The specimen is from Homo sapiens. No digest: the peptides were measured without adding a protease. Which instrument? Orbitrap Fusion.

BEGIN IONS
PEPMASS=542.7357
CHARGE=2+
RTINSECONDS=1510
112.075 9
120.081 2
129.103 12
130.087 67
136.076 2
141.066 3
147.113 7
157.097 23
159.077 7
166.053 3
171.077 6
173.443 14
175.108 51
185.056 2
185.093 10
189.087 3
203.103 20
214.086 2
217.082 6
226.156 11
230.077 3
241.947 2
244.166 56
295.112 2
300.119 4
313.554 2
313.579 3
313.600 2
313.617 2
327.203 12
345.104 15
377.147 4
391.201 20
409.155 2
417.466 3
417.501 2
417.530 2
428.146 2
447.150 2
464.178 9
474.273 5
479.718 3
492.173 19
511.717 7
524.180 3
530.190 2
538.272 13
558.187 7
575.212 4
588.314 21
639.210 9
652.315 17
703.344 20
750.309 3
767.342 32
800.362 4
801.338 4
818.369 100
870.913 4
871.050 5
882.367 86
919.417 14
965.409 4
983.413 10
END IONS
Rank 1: TTDDNFM(+15.99)PK
ID confidence: 99%
Modified residues: oxidation on M7
Elemental formula: C45H69N11O18S
Monoisotopic mass: 1083.4543 Da
Matched intensity: 81%
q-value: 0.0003
Source protein: E3 ubiquitin-protein ligase HECTD3 (HECTD3, Q5T447)
Location: 300-308
Marked peaks:
mz,ion
147.113,y1 +K
244.166,y2 +P
391.201,y3 +M(+15.99)
538.272,y4 +F
652.315,y5 +N
767.342,y6 +D
882.367,y7 +D
983.413,y8 +T
203.103,b2 +TT
129.103,y1-H2O
130.087,y1-NH3
226.156,y2-H2O
327.203,y3-CH4SO
474.273,y4-CH4SO
588.314,y5-CH4SO
703.344,y6-CH4SO
750.309,y6-NH3
818.369,y7-CH4SO
919.417,y8-CH4SO
965.409,y8-H2O
185.093,b2-H2O
300.119,b3-H2O
175.108,a2
189.087,internal-TD-CO
217.082,internal-TD
230.077,internal-DN
295.112,internal-FM(+15.99)
345.104,internal-DDN
377.147,internal-DNF
409.155,internal-NFM(+15.99)
492.173,internal-DDNF
524.180,internal-DNFM(+15.99)
120.081,imm. F